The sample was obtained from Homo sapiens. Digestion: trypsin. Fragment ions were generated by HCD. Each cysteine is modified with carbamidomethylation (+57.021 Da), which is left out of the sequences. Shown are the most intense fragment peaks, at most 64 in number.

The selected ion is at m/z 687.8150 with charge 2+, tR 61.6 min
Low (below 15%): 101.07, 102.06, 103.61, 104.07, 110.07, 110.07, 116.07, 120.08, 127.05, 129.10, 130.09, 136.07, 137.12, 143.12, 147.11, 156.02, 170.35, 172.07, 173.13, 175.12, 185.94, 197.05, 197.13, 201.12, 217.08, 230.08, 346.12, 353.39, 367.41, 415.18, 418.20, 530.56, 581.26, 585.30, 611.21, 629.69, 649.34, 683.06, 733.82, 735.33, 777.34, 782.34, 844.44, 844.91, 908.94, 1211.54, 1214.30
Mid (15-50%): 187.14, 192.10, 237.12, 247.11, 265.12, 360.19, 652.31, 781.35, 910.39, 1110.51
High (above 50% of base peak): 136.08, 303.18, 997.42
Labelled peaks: {"997.42": "y8", "136.08": "imm Y", "303.18": "y2", "237.12": "a2", "1110.51": "y9", "265.12": "b2", "247.11": "b2-H2O", "781.35": "y6", "910.39": "y7", "652.31": "y5", "360.19": "b3-H2O", "201.12": "internal IS", "581.26": "y4", "175.12": "y1", "102.06": "imm E", "173.13": "internal IS-CO", "418.20": "y3", "101.07": "imm Q", "217.08": "internal SQ[Deamidated]", "346.12": "internal SQ[Deamidated]E"}
Match: YTISQ[Deamidated]EAYDQR (prob. 99%)
Mods: deamidation on Q5; Molecular formula: C59H87N15O23; Calculated monoisotopic mass: 1373.6099 Da; Precursor mass error: +4.0 ppm; Bond coverage: 9 of 10; From protein: Tubulin-folding cofactor B (TBCB, Q99426); Protein positions: 107-117; Species: Homo sapiens; Order taken from the database: Y1-T2